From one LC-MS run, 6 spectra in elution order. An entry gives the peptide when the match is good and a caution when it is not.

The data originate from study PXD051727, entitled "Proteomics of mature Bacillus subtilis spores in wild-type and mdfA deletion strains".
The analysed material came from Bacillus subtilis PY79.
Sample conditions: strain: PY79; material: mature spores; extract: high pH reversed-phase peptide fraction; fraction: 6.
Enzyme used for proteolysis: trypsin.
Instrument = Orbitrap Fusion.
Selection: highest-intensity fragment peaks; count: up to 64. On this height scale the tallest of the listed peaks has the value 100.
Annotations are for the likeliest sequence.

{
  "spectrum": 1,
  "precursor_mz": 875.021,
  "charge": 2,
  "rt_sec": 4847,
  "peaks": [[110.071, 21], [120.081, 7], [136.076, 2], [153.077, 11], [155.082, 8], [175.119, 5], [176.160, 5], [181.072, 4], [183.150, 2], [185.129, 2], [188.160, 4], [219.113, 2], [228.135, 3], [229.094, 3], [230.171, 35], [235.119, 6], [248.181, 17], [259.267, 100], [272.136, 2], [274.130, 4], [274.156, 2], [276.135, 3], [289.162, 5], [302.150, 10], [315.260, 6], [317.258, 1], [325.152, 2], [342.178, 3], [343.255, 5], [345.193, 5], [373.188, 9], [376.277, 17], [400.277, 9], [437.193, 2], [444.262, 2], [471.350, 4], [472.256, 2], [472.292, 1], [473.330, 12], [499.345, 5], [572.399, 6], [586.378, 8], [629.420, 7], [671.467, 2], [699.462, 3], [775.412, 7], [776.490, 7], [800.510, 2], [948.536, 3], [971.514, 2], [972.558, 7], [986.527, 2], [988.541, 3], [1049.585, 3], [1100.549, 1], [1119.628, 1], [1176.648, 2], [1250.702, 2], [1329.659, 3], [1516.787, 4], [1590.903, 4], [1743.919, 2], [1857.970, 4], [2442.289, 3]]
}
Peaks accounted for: [(120.081, "F immonium"), (230.171, "intact tag"), (302.150, "int FGP"), (315.260, "a1"), (343.255, "b1"), (376.277, "y1"), (400.277, "b2"), (471.350, "a3"), (499.345, "b3"), (572.399, "y3"), (586.378, "b4"), (629.420, "y4"), (671.467, "a5"), (699.462, "b5"), (776.490, "y5"), (800.510, "b6"), (948.536, "y7"), (972.558, "b8"), (1049.585, "y8"), (1119.628, "b9"), (1176.648, "b10")]
Candidate: (+229.16)-LGVSLTGDFGPVK(+229.16) isolated at M+1
Certainty: 98%
PTMs: a TMT 6/10/11-plex tag on the N-terminus and a TMT 6/10/11-plex tag on K13
Chemical formula: C75[13C]8H136N16[15N]2O22
Precursor neutral mass: 1748.027 Da (M+1 peak)

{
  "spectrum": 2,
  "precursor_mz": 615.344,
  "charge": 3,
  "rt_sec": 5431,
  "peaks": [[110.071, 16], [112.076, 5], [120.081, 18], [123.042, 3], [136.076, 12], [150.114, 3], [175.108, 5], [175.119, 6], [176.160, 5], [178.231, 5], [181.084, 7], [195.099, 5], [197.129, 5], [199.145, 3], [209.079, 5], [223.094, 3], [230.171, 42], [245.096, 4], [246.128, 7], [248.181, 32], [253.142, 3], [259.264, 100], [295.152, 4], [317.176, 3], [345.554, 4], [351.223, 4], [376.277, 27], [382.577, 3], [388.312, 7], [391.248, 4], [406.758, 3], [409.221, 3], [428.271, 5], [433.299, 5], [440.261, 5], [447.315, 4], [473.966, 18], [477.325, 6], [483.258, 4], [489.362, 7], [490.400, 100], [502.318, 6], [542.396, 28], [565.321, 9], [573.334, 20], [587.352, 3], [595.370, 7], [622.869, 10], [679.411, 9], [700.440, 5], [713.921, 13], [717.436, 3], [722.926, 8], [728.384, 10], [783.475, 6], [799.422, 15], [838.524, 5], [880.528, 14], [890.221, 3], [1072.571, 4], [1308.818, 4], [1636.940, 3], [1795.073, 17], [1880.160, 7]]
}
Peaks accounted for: [(120.081, "F immonium"), (136.076, "Y immonium"), (175.119, "y1"), (230.171, "intact tag"), (565.321, "b3"), (587.352, "y5"), (700.440, "y6"), (728.384, "b4"), (783.475, "y7-CH4SO"), (799.422, "b5"), (880.528, "y8-CH4SO")]
Candidate: (+229.16)-FSTYAVPM(+15.99)IIGEIR isolated at M+2
Certainty: 60%
Close rivals: something unlisted (40%)
Precursor neutral mass: 1843.010 Da (M+2 peak)

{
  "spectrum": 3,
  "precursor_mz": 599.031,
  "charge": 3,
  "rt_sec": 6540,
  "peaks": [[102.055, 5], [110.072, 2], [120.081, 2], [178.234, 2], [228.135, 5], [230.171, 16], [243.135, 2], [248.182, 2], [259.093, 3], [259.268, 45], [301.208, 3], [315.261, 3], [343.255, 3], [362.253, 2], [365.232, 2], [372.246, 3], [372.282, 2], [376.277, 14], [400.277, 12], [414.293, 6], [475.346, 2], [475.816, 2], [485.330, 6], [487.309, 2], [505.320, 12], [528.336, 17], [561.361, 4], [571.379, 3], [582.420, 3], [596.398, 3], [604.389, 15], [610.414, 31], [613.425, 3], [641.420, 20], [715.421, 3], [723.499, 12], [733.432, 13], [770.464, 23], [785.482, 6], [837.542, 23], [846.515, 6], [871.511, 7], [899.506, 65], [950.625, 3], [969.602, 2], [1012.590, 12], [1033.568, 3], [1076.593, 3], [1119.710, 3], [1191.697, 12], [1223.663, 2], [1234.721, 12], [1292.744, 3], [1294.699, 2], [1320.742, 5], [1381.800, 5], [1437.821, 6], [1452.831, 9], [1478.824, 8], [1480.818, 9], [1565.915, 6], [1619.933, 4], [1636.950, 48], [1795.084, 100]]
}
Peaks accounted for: [(102.055, "E immonium"), (120.081, "F immonium"), (230.171, "intact tag"), (315.261, "a1"), (343.255, "b1"), (376.277, "y1"), (414.293, "b2"), (475.346, "y2"), (561.361, "b3"), (604.389, "y3"), (1191.697, "b9"), (1234.721, "y9"), (1292.744, "a10"), (1320.742, "b10"), (1381.800, "y10"), (1452.831, "y11"), (1795.084, "precursor")]
Candidate: (+229.16)-LAFPLAIVDEVK(+229.16) plus a sodium ion in place of a proton (+21.982 Da), site not determined
Certainty: 40%
Close rivals: something unlisted (60%)
Precursor neutral mass: 1794.071 Da

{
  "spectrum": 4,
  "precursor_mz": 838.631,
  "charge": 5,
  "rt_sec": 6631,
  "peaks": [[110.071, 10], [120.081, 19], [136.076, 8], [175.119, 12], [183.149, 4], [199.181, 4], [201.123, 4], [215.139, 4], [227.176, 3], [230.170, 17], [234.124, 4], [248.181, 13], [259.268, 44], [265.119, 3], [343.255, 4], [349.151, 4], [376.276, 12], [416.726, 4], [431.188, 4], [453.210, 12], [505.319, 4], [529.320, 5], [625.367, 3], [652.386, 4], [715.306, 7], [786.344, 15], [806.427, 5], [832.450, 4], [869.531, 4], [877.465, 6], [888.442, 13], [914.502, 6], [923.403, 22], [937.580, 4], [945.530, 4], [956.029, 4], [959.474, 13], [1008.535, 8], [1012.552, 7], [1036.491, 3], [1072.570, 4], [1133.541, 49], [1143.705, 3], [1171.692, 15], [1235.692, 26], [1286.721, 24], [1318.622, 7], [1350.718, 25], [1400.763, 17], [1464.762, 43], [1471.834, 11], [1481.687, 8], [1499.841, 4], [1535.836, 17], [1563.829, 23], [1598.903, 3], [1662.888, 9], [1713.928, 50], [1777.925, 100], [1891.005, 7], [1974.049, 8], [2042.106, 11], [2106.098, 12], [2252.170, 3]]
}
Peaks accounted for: [(110.071, "H immonium"), (120.081, "F immonium"), (136.076, "Y immonium"), (175.119, "y1"), (199.181, "int LL-CO"), (215.139, "int IT"), (227.176, "int LL"), (230.170, "intact tag"), (343.255, "b1"), (349.151, "y5-H2O^2+"), (453.210, "y3"), (715.306, "y5"), (786.344, "y6"), (923.403, "y7"), (937.580, "b7-CH4SO"), (959.474, "y16-H2O^2+"), (1036.491, "y8"), (1133.541, "y9"), (1171.692, "b9-CH4SO"), (1235.692, "b9"), (1286.721, "b10-CH4SO"), (1318.622, "y11"), (1350.718, "b10"), (1400.763, "b11-CH4SO"), (1464.762, "b11"), (1481.687, "y12"), (1499.841, "b12-CH4SO"), (1535.836, "a12"), (1563.829, "b12"), (1598.903, "b13-CH4SO"), (1662.888, "b13"), (1713.928, "b14-CH4SO"), (1777.925, "b14"), (1891.005, "b15"), (1974.049, "b16-H2O"), (2042.106, "b17-CH4SO"), (2106.098, "b17")]
Candidate: (+229.16)-LM(+15.99)NAGIRPHN(+0.98)NVVDITNFVLLEYGQPLHAFDYDR isolated at M+1
Certainty: 90%
PTMs: a TMT 6/10/11-plex tag on the N-terminus, oxidation on M2 and deamidation on N10
Chemical formula: C186[13C]4H288N49[15N]O55S
Precursor neutral mass: 4188.119 Da (M+1 peak)

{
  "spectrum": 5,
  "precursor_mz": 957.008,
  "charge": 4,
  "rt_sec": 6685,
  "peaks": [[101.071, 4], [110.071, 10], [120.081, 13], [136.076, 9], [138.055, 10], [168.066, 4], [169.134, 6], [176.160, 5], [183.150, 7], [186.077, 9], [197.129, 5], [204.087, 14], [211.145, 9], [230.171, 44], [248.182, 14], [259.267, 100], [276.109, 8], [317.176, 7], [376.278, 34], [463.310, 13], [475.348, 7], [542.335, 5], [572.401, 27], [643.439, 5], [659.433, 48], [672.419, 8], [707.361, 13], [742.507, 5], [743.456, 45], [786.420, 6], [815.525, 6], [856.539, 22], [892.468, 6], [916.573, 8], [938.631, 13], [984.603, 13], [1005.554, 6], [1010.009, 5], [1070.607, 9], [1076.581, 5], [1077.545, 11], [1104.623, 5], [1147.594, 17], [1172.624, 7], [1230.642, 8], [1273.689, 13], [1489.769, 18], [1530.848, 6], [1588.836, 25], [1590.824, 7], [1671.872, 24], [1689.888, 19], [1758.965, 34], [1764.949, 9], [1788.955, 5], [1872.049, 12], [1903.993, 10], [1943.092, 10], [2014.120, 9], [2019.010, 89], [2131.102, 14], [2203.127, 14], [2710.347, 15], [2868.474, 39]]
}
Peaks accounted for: [(101.071, "Q immonium"), (136.076, "Y immonium"), (230.171, "intact tag"), (376.278, "y1"), (475.348, "y2"), (572.401, "y3"), (643.439, "y4"), (672.419, "b4"), (743.456, "b5"), (856.539, "b6"), (984.603, "b7"), (1070.607, "y8"), (1230.642, "y9"), (2203.127, "y19")]
Candidate: (+229.16)-LSEIAIQVSSVYTGIGSDGM(+15.99)ILIC(+57.02)PSDQAPVK(+229.16) isolated at M+2
Certainty: 90%
PTMs: a TMT 6/10/11-plex tag on the N-terminus, oxidation on M20, carbamidomethylation on C24 and a TMT 6/10/11-plex tag on K32
Chemical formula: C162[13C]8H282N38[15N]2O54S2
Precursor neutral mass: 3824.003 Da (M+2 peak)

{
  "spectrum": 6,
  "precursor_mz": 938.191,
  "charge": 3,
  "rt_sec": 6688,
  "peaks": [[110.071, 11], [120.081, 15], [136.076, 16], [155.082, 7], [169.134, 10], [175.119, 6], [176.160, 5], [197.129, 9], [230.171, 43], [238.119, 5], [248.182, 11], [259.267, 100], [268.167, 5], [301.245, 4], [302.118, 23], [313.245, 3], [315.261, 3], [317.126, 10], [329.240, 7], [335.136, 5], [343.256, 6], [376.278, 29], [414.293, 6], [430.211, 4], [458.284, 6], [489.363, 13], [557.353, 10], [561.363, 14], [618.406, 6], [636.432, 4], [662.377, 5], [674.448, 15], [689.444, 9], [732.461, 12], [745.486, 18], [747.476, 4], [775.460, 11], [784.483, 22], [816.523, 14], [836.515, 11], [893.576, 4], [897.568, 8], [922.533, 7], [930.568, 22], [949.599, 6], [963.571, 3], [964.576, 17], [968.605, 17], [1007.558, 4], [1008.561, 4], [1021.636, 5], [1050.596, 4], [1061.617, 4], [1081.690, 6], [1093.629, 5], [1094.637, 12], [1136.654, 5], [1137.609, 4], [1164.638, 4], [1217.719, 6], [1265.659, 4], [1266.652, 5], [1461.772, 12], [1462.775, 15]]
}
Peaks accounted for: [(120.081, "F immonium"), (136.076, "Y immonium"), (230.171, "intact tag"), (268.167, "int PVA"), (315.261, "a1"), (343.256, "b1"), (376.278, "y1"), (414.293, "b2"), (489.363, "y2"), (561.363, "b3"), (618.406, "y3"), (662.377, "y10^2+"), (674.448, "b4"), (689.444, "y4"), (745.486, "b5"), (816.523, "b6"), (836.515, "y5"), (930.568, "b7"), (949.599, "y6"), (1093.629, "b8")]
Candidate: (+229.16)-LAFIAANYPVAESTN(+0.98)ALFAELK(+229.16)
Certainty: 65%
Close rivals: (+229.16)-LAFIAANYPVAESTNALFAELK(+229.16) isolated at M+1 (25%)
A deamidated peptide is hard to tell from a heavier isotope of the unmodified one.
Precursor neutral mass: 2811.551 Da